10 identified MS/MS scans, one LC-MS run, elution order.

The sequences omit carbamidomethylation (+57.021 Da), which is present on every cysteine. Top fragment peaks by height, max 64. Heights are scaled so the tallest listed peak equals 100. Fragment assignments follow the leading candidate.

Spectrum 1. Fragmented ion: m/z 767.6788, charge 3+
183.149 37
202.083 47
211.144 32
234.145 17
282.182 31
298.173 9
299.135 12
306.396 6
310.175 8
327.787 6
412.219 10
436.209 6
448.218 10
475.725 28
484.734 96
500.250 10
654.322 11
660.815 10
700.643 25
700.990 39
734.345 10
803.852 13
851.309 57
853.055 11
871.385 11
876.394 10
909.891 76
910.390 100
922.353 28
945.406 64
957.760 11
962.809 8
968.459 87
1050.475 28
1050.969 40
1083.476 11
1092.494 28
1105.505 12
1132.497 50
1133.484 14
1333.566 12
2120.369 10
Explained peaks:
234.145	y2
500.250	y4
734.345	y6
436.209	y7++
968.459	y8
484.734	y8++
1083.476	y9
803.852	y14++
909.891	y16++
945.406	y17++
1050.475	y19++
202.083	b2
299.135	b3
412.219	b4
1333.566	b13
475.725	y8-H2O++
183.149	int PL-CO
211.144	int PL
282.182	int PLA
910.390	y16++ 13C
1050.969	y19++ 13C
Candidate sequences: {"SNPLAPDGHDVDDPHSFHQ(deam)SK": 0.99}
PTMs: deamidation on Q19
Cleavages seen: 11 of 20
Protein's organism: Homo sapiens
Observed mass: 2300.015 Da
Residues the ladder does not order: S1-N2, P6-D7, G8-D12, S16-F17, H18-Q19, S20-K21

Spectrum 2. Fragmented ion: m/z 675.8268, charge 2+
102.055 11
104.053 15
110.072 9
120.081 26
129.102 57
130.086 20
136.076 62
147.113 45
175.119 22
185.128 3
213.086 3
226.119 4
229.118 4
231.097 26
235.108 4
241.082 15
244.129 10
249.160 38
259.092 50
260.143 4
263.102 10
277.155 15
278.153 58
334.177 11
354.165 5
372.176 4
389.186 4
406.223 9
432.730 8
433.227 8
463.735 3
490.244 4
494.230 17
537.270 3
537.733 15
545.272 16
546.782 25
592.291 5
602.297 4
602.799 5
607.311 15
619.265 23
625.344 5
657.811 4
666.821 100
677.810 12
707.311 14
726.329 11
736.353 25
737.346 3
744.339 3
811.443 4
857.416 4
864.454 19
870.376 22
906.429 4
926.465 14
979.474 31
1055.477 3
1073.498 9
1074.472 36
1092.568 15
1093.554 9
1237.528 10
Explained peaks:
147.113	y1
278.153	y2
494.230	y4
607.311	y5
736.353	y6
864.454	y7
432.730	y7++
979.474	y8
490.244	y8++
1092.568	y9
546.782	y9++
259.092	b2
372.176	b3
744.339	b6
1073.498	b9
129.102	y1-H2O
130.086	y1-NH3
260.143	y2-H2O
389.186	y3-H2O
602.297	y10-H2O++
241.082	b2-H2O
354.165	b3-H2O
726.329	b6-H2O
102.055	a1
231.097	a2
666.821	p-H2O++
229.118	int ID
244.129	int DK
104.053	immonium M
602.799	y10-H2O++ 13C
Candidate sequences: {"EEIDKEISEMK": 0.99}
PTMs: none
Cleavages seen: 8 of 10
Protein's organism: Homo sapiens
Observed mass: 1349.639 Da
Residues the ladder does not order: S8-E9

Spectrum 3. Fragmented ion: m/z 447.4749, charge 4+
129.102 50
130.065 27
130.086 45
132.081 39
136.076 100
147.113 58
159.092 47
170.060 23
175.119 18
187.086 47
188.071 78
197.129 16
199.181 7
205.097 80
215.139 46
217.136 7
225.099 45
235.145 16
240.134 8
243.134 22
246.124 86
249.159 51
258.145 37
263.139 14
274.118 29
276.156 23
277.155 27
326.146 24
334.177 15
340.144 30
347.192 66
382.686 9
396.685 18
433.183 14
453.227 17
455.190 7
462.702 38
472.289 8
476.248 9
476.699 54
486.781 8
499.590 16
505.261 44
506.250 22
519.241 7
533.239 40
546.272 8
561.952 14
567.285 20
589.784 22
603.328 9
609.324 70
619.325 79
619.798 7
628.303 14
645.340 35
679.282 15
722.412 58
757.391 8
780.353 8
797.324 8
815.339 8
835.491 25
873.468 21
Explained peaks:
147.113	y1
276.156	y2
347.192	y3
609.324	y5
722.412	y6
835.491	y7
486.781	y8++
645.340	y11++
476.248	y12+++
757.391	y13++
505.261	y13+++
567.285	y14+++
274.118	b2
815.339	b7
476.699	b8++
533.239	b9++
589.784	b10++
129.102	y1-H2O
130.086	y1-NH3
258.145	y2-H2O
797.324	b7-H2O
246.124	a2
225.099	int SH
235.145	int YV-CO
249.159	int LY-CO
263.139	int YV
277.155	int LY
334.177	int YVA
455.190	int HSET
136.076	immonium Y
159.092	immonium W
Candidate sequences: {"SWSHSETHLLYVAEK": 0.99}
PTMs: none
Cleavages seen: 11 of 14
Protein's organism: Homo sapiens
Observed mass: 1785.870 Da
Residues the ladder does not order: S5-T7, Y11-V12

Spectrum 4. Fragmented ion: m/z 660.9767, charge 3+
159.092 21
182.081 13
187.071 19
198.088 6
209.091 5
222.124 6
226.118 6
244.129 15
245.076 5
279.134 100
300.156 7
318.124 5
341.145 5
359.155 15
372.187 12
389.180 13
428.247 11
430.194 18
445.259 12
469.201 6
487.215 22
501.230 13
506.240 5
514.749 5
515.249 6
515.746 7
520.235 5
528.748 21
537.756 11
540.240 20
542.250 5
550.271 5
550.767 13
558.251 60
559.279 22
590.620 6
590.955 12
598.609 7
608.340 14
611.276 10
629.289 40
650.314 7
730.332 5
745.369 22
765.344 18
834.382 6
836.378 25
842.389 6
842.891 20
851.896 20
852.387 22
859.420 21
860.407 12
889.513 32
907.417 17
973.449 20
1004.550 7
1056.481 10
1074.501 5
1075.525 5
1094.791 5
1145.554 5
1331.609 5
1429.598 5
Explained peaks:
182.081	y1
279.134	y2
650.314	y5
765.344	y6
836.378	y7
907.417	y8
428.247	b4
745.369	b6
859.420	b7
973.449	b8
1074.501	b9
537.756	b9++
1145.554	b10
1331.609	b12
851.896	b15++
389.180	y3-H2O
842.389	b7-NH3
1056.481	b9-H2O
528.748	b9-H2O++
1429.598	b13-NH3
842.891	b15-H2O++
187.071	int GE
226.118	int QP
244.129	int DK
300.156	int LGE
359.155	int DDK
372.187	int DKQ
430.194	int ADDK
487.215	int DDKQ
159.092	immonium W
Candidate sequences: {"KLGEMWNNTAADDKQPY": 0.99}
PTMs: none
Cleavages seen: 10 of 16
Protein's organism: Homo sapiens
Observed mass: 1979.908 Da
Residues the ladder does not order: K1-E4, M5-W6, D13-Q15

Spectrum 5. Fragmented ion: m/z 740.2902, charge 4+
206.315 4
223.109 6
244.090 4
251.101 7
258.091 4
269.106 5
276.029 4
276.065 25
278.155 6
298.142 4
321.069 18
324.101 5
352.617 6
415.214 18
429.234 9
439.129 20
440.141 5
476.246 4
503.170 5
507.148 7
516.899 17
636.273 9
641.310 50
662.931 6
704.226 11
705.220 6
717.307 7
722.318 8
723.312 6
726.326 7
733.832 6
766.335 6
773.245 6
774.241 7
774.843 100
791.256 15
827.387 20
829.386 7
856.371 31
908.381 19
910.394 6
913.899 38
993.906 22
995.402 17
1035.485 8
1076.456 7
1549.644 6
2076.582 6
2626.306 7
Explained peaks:
278.155	y2
415.214	y3
641.310	y5
827.387	y6
1035.485	y8
726.326	y11++
774.843	y12++
516.899	y12+++
856.371	y13++
913.899	y14++
993.906	y15++
662.931	y15+++
717.307	y16+++
321.069	b2
507.148	b3
766.335	y12-NH3++
704.226	b5-H2O
705.220	b5-NH3
791.256	b6-H2O
223.109	int SY-CO
251.101	int SY
258.091	int PC
269.106	int HM
276.065	int CD
324.101	int YC
439.129	int YCD
Candidate sequences: {"CCWNTSYCDYPCQQAHWPEHMK": 0.99}
PTMs: only the fixed ones
Cleavages seen: 13 of 21
Protein's organism: Homo sapiens
Observed mass: 2957.132 Da
Residues the ladder does not order: N4-S6, C12-Q14, A15-H16, P18-E19, M21-K22

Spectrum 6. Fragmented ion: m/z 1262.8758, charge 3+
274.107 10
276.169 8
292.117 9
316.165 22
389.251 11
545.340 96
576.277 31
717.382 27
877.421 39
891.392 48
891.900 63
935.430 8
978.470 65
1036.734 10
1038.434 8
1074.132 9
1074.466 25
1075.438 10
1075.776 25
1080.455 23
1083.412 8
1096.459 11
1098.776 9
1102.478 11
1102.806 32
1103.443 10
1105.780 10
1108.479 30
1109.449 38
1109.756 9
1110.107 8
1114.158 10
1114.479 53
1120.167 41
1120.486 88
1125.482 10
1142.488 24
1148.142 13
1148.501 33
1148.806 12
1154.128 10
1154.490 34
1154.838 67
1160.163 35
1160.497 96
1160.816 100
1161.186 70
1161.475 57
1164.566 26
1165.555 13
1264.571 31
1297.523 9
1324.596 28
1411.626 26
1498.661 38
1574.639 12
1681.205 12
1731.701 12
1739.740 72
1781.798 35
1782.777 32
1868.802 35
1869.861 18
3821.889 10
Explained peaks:
276.169	y2
389.251	y3
545.340	y5
717.382	y7
877.421	y8
978.470	y9
1164.566	y11
1324.596	y12
1411.626	y13
1498.661	y14
1781.798	y16
891.392	y16++
1868.802	y17
1264.571	b10
891.900	y16++ 13C
Candidate sequences: {"ECDKRFKQDGGWSHWSPWSSCSVTCGDGVITR picked at isotope +1": 0.85, "ECDKRFKQ(deam)DGGWSHWSPWSSCSVTCGDGVITR": 0.05}
Deamidation and a 13C precursor both add about 1 Da.
PTMs: only the fixed ones
Cleavages seen: 13 of 31
Protein's organism: Homo sapiens
Observed mass: 3785.606 Da (M+1 peak)
Residues the ladder does not order: E1-G10, G11-W15, P17-W18, S22-V23, G26-D27, G28-V29, T31-R32

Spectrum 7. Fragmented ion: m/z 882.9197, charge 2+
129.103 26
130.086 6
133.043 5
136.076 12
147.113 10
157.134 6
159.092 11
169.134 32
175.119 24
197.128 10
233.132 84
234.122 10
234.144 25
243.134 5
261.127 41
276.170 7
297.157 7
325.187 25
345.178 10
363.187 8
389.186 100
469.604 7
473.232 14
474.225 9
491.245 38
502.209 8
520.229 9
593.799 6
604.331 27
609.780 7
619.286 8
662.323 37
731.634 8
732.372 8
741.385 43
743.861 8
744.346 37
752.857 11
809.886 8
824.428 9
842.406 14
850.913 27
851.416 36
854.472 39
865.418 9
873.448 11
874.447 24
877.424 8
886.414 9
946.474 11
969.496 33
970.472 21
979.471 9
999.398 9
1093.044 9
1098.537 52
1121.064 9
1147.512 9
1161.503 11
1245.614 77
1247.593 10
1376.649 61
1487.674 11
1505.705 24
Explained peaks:
147.113	y1
234.144	y2
363.187	y3
491.245	y4
604.331	y5
741.385	y6
854.472	y7
969.496	y8
1098.537	y9
1245.614	y10
1376.649	y11
752.857	y12++
261.127	b2
389.186	b3
520.229	b4
1161.503	b9
129.103	y1-H2O
130.086	y1-NH3
345.178	y3-H2O
473.232	y4-H2O
474.225	y4-NH3
1487.674	y12-NH3
743.861	y12-H2O++
744.346	y12-NH3++
197.128	b2-CH4SO
325.187	b3-CH4SO
502.209	b4-H2O
233.132	a2
850.913	p-CH4SO++
851.416	p-CH4SO++ 13C
Candidate sequences: {"M(ox)LQMFEDLHIQESK": 0.99}
PTMs: oxidation on M1
Cleavages seen: 12 of 13
Protein's organism: Homo sapiens
Observed mass: 1763.825 Da
Residues the ladder does not order: M1-L2

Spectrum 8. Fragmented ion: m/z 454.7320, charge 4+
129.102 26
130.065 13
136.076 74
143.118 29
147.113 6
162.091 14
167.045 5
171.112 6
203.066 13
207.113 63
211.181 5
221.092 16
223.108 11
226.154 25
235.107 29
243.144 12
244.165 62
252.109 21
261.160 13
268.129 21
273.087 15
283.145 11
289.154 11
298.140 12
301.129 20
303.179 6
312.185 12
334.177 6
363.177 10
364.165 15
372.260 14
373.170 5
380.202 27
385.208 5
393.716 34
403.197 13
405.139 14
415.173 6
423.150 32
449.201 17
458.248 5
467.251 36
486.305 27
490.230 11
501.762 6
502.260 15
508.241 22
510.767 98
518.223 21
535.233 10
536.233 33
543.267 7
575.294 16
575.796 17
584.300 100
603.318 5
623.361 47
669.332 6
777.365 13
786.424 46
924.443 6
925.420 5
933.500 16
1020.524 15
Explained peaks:
147.113	y1
244.165	y2
372.260	y3
486.305	y4
623.361	y5
312.185	y5++
786.424	y6
393.716	y6++
933.500	y7
467.251	y7++
1020.524	y8
510.767	y8++
584.300	y9++
221.092	b2
334.177	b3
449.201	b4
536.233	b5
129.102	y1-H2O
226.154	y2-H2O
501.762	y8-H2O++
575.294	y9-H2O++
518.223	b5-H2O
508.241	a5
143.118	int GI-CO
171.112	int GI
203.066	int DS
207.113	int FS-CO
235.107	int FS
243.144	int NK
252.109	int HN
261.160	int LF
301.129	int YH
373.170	int GIDS
380.202	int HNK
415.173	int YHN
535.233	int SFYH
543.267	int YHNK
136.076	immonium Y
575.796	y9-H2O++ 13C
Candidate sequences: {"YGIDSLFSFYHNKPK": 0.99}
PTMs: none
Cleavages seen: 13 of 14
Protein's organism: Homo sapiens
Observed mass: 1814.899 Da
Residues the ladder does not order: Y1-G2

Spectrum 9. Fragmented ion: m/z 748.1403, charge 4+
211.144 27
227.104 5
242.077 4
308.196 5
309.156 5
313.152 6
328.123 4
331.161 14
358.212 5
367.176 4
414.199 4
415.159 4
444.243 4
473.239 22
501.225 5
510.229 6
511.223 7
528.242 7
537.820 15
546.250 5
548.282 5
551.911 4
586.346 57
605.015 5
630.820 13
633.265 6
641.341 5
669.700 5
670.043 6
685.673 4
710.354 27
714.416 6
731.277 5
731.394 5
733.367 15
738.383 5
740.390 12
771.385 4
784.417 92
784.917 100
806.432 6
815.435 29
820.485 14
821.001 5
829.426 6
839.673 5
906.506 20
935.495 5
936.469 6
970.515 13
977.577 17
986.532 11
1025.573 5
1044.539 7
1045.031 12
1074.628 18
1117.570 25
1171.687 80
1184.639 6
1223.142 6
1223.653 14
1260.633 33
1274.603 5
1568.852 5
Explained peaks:
977.577	y9
1074.628	y10
537.820	y10++
1171.687	y11
586.346	y11++
714.416	y14++
906.506	y17++
986.532	y18++
1117.570	y20++
815.435	y22+++
546.250	b6
242.077	b3-NH3
328.123	b4-H2O
415.159	b5-H2O
528.242	b6-H2O
738.383	b8-H2O
358.212	int PLF
473.239	int PLFD
633.265	int PLFDC
641.341	int PTWAGK
Candidate sequences: {"NSGSSLPLFDCPTWAGKPPPGLHLDVVK": 0.90}
PTMs: only the fixed ones
Cleavages seen: 8 of 27
Protein's organism: Homo sapiens
Observed mass: 2988.532 Da
Residues the ladder does not order: N1-L6, P7-L8, F9-D10, P12-W14, A15-K17, P20-K28

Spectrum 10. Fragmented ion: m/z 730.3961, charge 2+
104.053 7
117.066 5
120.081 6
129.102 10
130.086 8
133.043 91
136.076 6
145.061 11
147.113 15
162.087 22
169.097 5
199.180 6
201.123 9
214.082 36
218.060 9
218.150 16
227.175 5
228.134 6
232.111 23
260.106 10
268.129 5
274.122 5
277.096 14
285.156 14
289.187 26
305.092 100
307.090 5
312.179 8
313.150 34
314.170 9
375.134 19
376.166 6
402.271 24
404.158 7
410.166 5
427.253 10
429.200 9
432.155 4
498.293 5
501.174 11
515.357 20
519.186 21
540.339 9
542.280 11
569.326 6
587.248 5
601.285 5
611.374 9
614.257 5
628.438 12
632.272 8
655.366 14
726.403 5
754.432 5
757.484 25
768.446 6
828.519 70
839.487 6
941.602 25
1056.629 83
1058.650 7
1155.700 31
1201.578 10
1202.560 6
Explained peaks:
147.113	y1
218.150	y2
289.187	y3
402.271	y4
515.357	y5
628.438	y6
757.484	y7
828.519	y8
941.602	y9
1056.629	y10
1155.700	y11
145.061	b2
305.092	b3
404.158	b4
519.186	b5
632.272	b6
129.102	y1-H2O
130.086	y1-NH3
201.123	y2-NH3
501.174	b5-H2O
614.257	b6-H2O
117.066	a2
277.096	a3
376.166	a4
199.180	int IL-CO
218.060	int GC
227.175	int IL
232.111	int CV-CO
260.106	int CV
314.170	int IAE
375.134	int CVD
427.253	int IAEI
429.200	int DIAE
432.155	int GCVD
133.043	immonium C(cam)
Candidate sequences: {"SGCVDIAEILLAAK": 0.99}
PTMs: only the fixed ones
Cleavages seen: 12 of 13
Protein's organism: Homo sapiens
Observed mass: 1458.778 Da
Residues the ladder does not order: S1-G2

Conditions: Species of origin: Homo sapiens. Recorded for this sample: material: peripheral blood mononuclear cell nuclear extract; treatment: none (nuclear proteome); extract: nuclear extract, FASP digest; method: label-free, SAX fractionation; fraction: SAX pH 5. MS/MS fragmentation: HCD.